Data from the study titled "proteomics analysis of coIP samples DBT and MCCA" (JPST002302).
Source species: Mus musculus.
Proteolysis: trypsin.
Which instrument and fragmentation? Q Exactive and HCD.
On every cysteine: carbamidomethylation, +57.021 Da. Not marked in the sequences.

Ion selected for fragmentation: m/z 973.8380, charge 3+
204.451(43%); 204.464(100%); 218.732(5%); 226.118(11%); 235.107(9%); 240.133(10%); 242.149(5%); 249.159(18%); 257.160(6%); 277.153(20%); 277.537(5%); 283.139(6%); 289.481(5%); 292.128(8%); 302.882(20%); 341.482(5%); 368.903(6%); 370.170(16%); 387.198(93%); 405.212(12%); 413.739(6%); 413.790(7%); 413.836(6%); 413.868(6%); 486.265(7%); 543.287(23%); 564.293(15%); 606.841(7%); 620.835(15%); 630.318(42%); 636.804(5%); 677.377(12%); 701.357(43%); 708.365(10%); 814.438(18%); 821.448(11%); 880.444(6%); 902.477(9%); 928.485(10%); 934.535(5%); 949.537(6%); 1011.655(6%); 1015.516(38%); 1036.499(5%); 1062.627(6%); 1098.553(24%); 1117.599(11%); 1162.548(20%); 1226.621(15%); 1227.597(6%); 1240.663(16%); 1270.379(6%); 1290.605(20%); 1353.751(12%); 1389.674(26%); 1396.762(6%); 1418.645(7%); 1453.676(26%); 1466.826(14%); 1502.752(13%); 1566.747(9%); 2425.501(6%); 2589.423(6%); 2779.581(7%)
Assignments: 387.198 (y3), 486.265 (y4), 543.287 (y5), 630.318 (y6), 701.357 (y7), 814.438 (y8), 928.485 (y9), 1015.516 (y10), 1162.548 (y11), 1290.605 (y12), 1453.676 (y13), 1566.747 (y14), 277.153 (b2), 405.212 (b3), 902.477 (b8), 564.293 (b10(2+)), 1240.663 (b11), 620.835 (b11(2+)), 1353.751 (b12), 677.377 (b12(2+)), 1466.826 (b13), 370.170 (y3-NH3), 1098.553 (y11-CH4SO), 636.804 (y12-H2O(2+)), 1389.674 (y13-CH4SO), 1502.752 (y14-CH4SO), 249.159 (a2), 226.118 (internal-PQ), 242.149 (internal-LQ), 257.160 (internal-QK), 283.139 (internal-PGQ), 292.128 (internal-YQ)
Suggested sequence: YLQKPGQSPQLLIYQM[+15.9949]SNLASGVPDR
Reliability: toss-up
Close rivals: YLQKPGQSPQLLLYQM[+15.9949]SNLASGVPDR - toss-up
The sequence fits with Ile and with Leu.
Precursor neutral mass: 2918.492 Da